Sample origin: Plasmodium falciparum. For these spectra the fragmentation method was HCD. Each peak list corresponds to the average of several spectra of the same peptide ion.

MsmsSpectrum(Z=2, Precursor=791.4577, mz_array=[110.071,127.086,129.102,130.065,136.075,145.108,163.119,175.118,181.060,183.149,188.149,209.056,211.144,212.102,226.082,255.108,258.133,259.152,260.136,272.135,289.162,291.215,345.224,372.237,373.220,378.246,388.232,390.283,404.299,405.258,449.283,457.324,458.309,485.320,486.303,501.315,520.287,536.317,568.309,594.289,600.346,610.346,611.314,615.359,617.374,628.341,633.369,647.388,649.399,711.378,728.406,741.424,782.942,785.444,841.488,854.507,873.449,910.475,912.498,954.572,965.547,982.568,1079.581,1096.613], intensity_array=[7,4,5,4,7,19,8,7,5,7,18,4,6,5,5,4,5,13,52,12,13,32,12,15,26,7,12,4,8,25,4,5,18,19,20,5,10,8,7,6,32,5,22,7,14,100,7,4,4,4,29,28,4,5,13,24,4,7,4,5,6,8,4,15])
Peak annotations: y5 at 628.341 | b1 at 260.136 | b4 at 600.346 | b5 at 728.406 | y6 at 741.424 | b2 at 373.220 | y7 at 854.507 | y5-NH3 at 611.314 | b3 at 486.303 | intact tag at 145.108 | a3 at 458.309 | y9 at 1096.613 | b6 at 841.488 | y2 at 289.162 | y2-NH3 at 272.135 | a2 at 345.224 | y8 at 982.568 | LP-CO internal at 183.149 | y1 at 175.118 | LP internal at 211.144 | y8-NH3 at 965.547 | b7 at 954.572 | prec-NH3(2+) at 782.942 | b5-NH3 at 711.378 | y9-NH3 at 1079.581
Call: [iTRAQ4plex]-DIINQLLPLENR
Match confidence: very strong
Alternative assignments: nothing close
Mods: an iTRAQ 4-plex tag on the N-terminus
Formula: C67[13C]3H120N19[15N]O21
Monoisotopic mass: 1580.9008 Da
Residues whose order the peaks leave open: P8-E10